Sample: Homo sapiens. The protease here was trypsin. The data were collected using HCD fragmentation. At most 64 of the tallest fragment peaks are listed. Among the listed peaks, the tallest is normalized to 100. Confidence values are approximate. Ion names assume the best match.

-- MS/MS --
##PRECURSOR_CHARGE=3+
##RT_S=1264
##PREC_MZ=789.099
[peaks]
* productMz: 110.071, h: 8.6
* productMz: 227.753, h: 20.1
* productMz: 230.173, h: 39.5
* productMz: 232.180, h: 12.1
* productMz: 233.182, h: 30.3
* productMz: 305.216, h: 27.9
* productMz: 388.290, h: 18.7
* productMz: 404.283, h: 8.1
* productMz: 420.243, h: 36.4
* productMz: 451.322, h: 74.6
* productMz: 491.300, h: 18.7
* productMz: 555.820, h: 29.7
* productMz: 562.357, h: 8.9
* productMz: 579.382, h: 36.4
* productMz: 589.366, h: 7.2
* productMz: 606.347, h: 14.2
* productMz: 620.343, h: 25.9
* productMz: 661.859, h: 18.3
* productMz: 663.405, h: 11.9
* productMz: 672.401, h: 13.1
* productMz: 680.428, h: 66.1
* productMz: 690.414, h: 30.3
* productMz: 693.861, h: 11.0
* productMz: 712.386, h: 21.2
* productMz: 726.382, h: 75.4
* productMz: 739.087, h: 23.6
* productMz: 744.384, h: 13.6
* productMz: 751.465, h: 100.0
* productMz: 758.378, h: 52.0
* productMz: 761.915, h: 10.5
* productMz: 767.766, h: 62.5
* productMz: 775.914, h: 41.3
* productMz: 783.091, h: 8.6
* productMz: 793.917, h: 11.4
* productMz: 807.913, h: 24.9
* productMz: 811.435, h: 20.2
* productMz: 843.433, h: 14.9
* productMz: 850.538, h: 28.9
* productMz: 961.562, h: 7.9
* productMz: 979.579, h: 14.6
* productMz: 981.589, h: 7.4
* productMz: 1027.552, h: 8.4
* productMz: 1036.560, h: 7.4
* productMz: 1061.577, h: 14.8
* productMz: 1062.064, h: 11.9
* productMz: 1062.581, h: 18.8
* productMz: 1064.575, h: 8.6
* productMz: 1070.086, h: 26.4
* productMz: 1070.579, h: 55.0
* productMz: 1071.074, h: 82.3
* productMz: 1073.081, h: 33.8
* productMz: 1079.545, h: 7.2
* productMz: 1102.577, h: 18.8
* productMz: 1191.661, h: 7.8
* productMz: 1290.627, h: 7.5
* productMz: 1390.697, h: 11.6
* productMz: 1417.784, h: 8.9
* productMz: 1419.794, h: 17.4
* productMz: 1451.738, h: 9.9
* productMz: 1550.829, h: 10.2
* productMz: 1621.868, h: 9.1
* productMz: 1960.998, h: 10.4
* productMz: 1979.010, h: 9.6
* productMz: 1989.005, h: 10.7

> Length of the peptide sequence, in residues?
It contains 12 residues.

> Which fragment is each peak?
451.322: y1
579.382: y2
680.428: y3
751.465: y4
850.538: y5
979.579: y6
420.243: b1
981.589: b3
491.300: b3++
555.820: b4++
620.343: b5++
693.861: b6++
758.378: b7++
807.913: b8++
843.433: b9++
562.357: y2-NH3
663.405: y3-NH3
961.562: y6-H2O
1191.661: y8-CH4SO
1550.829: b8-CH4SO
1621.868: b9-CH4SO
767.766: parent-CH4SO+++
783.091: parent-H2O+++
305.216: whole tag

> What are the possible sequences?
[TMTpro]-DK[TMTpro]EEEM[Oxidation]EVATQK[TMTpro] (confident)

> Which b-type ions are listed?
b1, b3, b4, b5, b6, b7, b8 and b9.

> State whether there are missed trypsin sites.
Yes, 1: after K2.

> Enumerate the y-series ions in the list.
y1, y2, y3, y4, y5 and y6.

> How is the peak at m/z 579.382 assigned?
Ion: y2. m/z: 579.382. Corresponds to the last 2 residues (QK), charge 1+.